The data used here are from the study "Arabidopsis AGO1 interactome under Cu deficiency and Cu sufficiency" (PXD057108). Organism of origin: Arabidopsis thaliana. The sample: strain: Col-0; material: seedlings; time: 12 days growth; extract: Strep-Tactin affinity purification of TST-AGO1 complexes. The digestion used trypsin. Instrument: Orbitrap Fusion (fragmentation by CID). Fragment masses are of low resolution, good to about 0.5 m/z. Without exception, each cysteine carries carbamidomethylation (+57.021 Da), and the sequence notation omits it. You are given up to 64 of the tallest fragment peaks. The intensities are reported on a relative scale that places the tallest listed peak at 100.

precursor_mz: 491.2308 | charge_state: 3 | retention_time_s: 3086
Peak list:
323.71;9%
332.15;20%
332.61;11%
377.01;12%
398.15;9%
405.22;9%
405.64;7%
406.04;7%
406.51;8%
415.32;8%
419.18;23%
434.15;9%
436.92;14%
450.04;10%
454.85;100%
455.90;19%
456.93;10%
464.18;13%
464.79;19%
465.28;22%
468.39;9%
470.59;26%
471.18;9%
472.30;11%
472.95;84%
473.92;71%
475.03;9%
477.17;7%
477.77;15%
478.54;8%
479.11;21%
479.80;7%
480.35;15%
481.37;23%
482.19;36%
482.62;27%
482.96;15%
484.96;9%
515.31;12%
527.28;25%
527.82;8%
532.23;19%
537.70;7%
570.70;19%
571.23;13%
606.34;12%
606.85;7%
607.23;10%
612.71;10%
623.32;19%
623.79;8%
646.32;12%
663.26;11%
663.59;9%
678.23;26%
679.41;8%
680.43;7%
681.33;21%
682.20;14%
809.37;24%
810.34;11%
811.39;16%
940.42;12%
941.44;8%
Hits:
1. M(+15.99)GPTFGAMMISGQK (about even, 60%)
2. MGPTFGAM(+15.99)MISGQK (less likely, 30%)
3. something else (less likely, 10%)
The fragments leave the site open.
Precursor neutral mass: 1470.671 Da
What each peak is (top candidate):
- 332.15: y3
- 419.18: y4
- 532.23: y5
- 398.15: y7^2+
- 678.23: b7
- 809.37: b8
- 405.22: b8^2+
- 940.42: b9
- 470.59: b9^2+
- 527.28: b10^2+
- 570.70: b11^2+
- 646.32: y6-17
- 679.41: b7 M+1
- 810.34: b8 M+1
- 941.44: b9 M+1